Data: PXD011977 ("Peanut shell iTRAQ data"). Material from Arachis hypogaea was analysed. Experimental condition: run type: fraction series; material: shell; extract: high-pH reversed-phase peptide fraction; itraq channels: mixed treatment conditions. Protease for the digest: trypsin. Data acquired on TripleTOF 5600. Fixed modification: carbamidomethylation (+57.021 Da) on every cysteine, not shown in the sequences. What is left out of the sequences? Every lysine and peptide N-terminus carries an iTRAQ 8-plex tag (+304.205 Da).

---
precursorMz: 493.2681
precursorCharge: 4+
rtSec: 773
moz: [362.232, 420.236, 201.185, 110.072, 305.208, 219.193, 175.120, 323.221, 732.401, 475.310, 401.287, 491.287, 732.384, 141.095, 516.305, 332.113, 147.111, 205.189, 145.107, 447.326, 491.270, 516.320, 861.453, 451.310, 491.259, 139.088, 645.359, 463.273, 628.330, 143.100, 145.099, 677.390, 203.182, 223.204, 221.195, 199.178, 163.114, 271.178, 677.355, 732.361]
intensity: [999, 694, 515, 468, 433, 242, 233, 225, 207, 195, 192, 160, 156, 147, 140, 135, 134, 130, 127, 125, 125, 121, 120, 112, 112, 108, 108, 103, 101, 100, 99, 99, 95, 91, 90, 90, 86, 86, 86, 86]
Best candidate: GLSDKESEDLIR
Match probability: 0.50
Other contenders: GISDKESEDLIR - 0.50
Mass alone cannot separate the I and L versions.
Observed mass: 1969.043 Da
Fragment annotation (first sequence): 175.120 -> y1 | 401.287 -> y3 | 516.320 -> y4 | 645.359 -> y5 | 732.384 -> y6 | 362.232 -> b1 | 475.310 -> b2 | 677.390 -> b4 | 271.178 -> y2-NH3 | 628.330 -> y5-NH3 | 447.326 -> a2